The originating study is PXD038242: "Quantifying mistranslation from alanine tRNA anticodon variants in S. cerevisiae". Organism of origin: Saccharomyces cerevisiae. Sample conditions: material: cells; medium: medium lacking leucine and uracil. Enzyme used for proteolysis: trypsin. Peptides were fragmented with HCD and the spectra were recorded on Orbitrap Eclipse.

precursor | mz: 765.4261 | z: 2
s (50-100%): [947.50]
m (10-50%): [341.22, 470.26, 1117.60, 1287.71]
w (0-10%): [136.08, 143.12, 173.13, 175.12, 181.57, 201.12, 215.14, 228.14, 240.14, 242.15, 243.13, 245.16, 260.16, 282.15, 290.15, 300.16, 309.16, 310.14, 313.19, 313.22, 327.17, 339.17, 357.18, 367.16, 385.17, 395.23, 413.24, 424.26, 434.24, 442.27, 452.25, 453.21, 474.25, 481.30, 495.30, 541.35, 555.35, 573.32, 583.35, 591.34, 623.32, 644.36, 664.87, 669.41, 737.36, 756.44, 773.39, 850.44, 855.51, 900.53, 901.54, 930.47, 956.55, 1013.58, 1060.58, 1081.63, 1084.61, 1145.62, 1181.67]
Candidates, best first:
#1 LEK[+42.0106]GLPLNK[+42.0106]YDR, probability 90%
Mods: acetylation on K3 and acetylation on K9
Formula: C69H112N18O21
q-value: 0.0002
Observed mass: 1528.838 Da
Order not fixed by the main ion series: L1-E2
Fragment annotation:
175.12: y1
290.15: y2
453.21: y3
623.32: y4
737.36: y5
850.44: y6
947.50: y7
474.25: y7^2
1060.58: y8
1117.60: y9
1287.71: y10
644.36: y10^2
243.13: b2
413.24: b3
470.26: b4
583.35: b5
930.47: y7-17
395.23: b3-18
452.25: b4-18
215.14: a2
442.27: a4
555.35: a5
228.14: int(K[+42.0106]G)
282.15: int(EK[+42.0106]-18)
300.16: int(EK[+42.0106])
339.17: int(EK[+42.0106]G-18)
341.22: int(K[+42.0106]GL)
357.18: int(EK[+42.0106]G)
495.30: int(PLNK[+42.0106])
773.39: int(PLNK[+42.0106]YD)
136.08: Imm-Y
143.12: Imm-K(ac)